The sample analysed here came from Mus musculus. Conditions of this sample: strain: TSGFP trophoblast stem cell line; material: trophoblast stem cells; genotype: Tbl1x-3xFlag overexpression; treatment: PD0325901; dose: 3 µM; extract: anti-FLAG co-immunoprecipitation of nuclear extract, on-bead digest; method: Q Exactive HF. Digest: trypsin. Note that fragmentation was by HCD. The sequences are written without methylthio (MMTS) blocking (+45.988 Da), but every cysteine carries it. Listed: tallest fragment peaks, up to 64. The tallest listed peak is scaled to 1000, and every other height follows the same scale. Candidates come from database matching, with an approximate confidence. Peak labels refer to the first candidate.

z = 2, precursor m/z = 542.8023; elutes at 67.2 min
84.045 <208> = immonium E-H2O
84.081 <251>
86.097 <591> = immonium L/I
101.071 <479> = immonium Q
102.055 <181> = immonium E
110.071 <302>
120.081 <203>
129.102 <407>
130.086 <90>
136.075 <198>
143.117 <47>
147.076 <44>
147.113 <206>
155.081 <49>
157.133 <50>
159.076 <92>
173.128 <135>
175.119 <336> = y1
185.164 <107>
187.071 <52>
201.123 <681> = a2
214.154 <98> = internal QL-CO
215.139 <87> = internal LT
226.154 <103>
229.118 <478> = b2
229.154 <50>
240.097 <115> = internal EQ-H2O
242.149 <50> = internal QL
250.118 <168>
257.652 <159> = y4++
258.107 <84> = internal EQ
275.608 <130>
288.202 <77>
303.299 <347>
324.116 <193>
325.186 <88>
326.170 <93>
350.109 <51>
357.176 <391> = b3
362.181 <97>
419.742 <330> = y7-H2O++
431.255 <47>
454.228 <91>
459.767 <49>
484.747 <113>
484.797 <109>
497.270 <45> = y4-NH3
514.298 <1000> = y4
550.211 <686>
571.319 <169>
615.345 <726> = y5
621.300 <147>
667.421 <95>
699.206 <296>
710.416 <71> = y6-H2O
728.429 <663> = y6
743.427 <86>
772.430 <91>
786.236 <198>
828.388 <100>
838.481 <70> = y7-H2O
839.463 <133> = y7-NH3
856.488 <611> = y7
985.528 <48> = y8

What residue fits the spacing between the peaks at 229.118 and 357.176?
Delta = 128.058; match: glutamine (Q) (residue mass 128.059).

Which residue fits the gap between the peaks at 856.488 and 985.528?
The gap equals 129.040 and corresponds to glutamate (E), which has a residue mass of 129.043.

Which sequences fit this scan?
VEQLTPIER
Confidence in the match: high, 99%

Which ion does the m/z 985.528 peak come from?
You are looking at y8 at m/z 985.528, which corresponds to the last 8 residues (EQLTPIER), charge 1+.

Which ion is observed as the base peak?
m/z 514.298, ion y4, the last 4 residues (PIER), charge 1+.

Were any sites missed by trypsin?
None were missed.

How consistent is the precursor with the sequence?
The theoretical value, m/z 542.8035, yields a relative error of -2.2 ppm.